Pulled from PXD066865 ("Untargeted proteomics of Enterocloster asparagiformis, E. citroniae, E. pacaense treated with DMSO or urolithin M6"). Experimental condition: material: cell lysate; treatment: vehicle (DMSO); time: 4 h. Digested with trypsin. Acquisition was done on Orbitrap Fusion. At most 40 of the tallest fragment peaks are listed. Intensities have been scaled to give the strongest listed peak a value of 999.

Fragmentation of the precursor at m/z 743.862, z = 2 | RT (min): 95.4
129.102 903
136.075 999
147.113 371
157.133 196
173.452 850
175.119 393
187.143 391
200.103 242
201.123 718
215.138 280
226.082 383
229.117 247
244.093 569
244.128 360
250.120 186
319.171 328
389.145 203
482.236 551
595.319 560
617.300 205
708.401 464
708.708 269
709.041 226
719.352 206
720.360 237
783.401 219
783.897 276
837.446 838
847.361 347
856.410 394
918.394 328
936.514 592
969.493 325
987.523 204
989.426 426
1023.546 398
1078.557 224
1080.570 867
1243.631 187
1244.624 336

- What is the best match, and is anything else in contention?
  ENYGSVEILYGSR [0.99]

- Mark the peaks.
  y1+ at 175.119; y3+ at 319.171; y4+ at 482.236; y5+ at 595.319; y6+ at 708.401; y7+ at 837.446; y8+ at 936.514; y9+ at 1023.546; y10+ at 1080.570; y11+ at 1243.631; b2+ at 244.093; b2-H2O+ at 226.082; b3-H2O+ at 389.145; internal-VE-CO at 201.123; internal-VE at 229.117; internal-GSV at 244.128; immonium Y at 136.075

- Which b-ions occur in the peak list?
  b2.

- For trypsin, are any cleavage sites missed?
  No, none.